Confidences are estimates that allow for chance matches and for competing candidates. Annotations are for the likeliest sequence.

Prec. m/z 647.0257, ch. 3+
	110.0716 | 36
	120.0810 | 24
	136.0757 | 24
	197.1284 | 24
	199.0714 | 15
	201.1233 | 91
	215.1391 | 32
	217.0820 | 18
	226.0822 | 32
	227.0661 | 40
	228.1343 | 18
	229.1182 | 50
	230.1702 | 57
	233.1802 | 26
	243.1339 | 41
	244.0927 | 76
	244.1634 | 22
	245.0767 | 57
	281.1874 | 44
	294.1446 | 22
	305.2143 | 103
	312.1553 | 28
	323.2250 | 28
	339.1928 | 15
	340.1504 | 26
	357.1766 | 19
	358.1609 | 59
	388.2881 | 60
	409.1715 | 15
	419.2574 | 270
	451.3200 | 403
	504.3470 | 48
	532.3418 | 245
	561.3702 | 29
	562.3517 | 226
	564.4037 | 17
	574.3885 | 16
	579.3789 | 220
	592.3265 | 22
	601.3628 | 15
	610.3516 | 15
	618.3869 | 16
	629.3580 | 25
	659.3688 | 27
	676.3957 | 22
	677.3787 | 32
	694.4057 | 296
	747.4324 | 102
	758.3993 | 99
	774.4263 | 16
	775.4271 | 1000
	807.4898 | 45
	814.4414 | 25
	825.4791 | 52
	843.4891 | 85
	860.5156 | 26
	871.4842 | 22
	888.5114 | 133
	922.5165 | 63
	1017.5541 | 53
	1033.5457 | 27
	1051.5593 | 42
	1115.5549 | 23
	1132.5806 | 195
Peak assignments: 451.3200 y1, 579.3789 y2, 694.4057 y3, 807.4898 y4, 922.5165 y5, 1051.5593 y6, 419.2574 b1, 532.3418 b2, 775.4271 b4, 888.5114 b5, 1017.5541 b6, 1132.5806 b7, 561.3702 y2-H2O, 562.3517 y2-NH3, 676.3957 y3-H2O, 677.3787 y3-NH3, 339.1928 y3-NH3++, 1033.5457 y6-H2O, 629.3580 b3-NH3, 758.3993 b4-NH3, 871.4842 b5-NH3, 1115.5549 b7-NH3, 504.3470 a2, 618.3869 a3, 747.4324 a4, 860.5156 a5, 201.1233 int(DL-CO), 215.1391 int(EI-CO), 217.0820 int(ED-CO), 226.0822 int(NE-H2O), 227.0661 int(ED-H2O), 228.1343 int(IN), 229.1182 int(DL), 243.1339 int(EI), 244.0927 int(NE), 245.0767 int(ED), 340.1504 int(IED-H2O), 357.1766 int(INE), 358.1609 int(IED), 305.2143 whole tag
Likeliest peptide: [TMTpro]-NINEIEDLN[Deamidated]QK[TMTpro] (99%)
PTMs: a TMTpro tag on the N-terminus, deamidation on N9 and a TMTpro tag on K11
Molecular formula: C71[13C]14H141N17[15N]4O29
Mass error: -0.1 ppm
Matched intensity: 86%
Bond coverage: 9 of 10
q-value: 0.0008
Observed mass: 1938.055 Da
Order not fixed by the main ion series: N3-E4

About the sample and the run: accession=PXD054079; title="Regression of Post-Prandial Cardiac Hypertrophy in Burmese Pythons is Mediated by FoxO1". The sample derives from Python bivittatus. Digestion of the proteins employed trypsin. Acquisition was done on Q Exactive HF-X. The peak lists were processed by MaxQuant, which moves fragments of known charge to their 1+ m/z.